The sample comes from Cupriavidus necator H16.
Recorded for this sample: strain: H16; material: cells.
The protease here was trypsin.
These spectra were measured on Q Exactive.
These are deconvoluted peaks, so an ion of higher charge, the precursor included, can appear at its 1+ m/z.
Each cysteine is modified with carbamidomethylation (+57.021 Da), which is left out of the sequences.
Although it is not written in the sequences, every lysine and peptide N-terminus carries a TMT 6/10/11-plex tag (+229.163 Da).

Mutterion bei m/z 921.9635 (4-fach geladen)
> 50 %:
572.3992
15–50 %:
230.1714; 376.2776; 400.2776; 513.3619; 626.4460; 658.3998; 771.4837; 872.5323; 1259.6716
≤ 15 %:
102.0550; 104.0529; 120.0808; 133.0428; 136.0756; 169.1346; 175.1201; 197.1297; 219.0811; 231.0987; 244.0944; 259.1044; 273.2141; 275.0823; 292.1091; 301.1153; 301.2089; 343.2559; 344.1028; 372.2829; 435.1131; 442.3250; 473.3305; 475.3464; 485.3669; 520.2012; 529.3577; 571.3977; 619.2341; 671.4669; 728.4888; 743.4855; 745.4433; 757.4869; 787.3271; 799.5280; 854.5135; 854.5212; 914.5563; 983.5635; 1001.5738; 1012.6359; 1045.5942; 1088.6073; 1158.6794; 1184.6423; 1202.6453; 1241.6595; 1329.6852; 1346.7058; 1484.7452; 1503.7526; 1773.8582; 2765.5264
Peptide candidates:
1) LVSEITESNGSSSMASVCGGCLALMDAGVPVK	firm, 99%
PTMs: only the fixed ones; Intensity explained: 74%; Backbone bonds with an ion: 20 of 31; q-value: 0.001; Protein match: Polyribonucleotide nucleotidyltransferase (pnp, Q0KCT4); Residues: 429-460; Taxon: Cupriavidus necator; Residues whose order the peaks leave open: S12-A23
Matched peaks:
m/z 572.3992: y3
m/z 376.2776: y1
m/z 771.4837: b5
m/z 1259.6716: b10
m/z 658.3998: b4
m/z 872.5323: b6
m/z 230.1714: cleaved tag
m/z 1001.5738: b7
m/z 728.4888: y5
m/z 983.5635: b7-H2O
m/z 854.5212: b6-H2O
m/z 1088.6073: b8
m/z 475.3464: y2
m/z 1045.5942: y8
m/z 442.3250: b2
m/z 799.5280: y6
m/z 914.5563: y7
m/z 1346.7058: b11
m/z 275.0823: int(CGG)
m/z 343.2559: b1
m/z 169.1346: int(VP-CO)
m/z 671.4669: y4
m/z 104.0529: imm M
m/z 1202.6453: b9
m/z 133.0428: imm C(cam)
m/z 529.3577: b3
m/z 102.0550: imm E
m/z 259.1044: int(SNG)
m/z 435.1131: int(CGGC)
m/z 1158.6794: y9
m/z 1329.6852: b11-NH3
m/z 1503.7526: b13-NH3
m/z 1241.6595: b10-H2O
m/z 197.1297: int(VP)
m/z 244.0944: int(DAG)
m/z 743.4855: a5
m/z 1184.6423: b9-H2O
m/z 219.0811: int(SM)
m/z 231.0987: int(TE)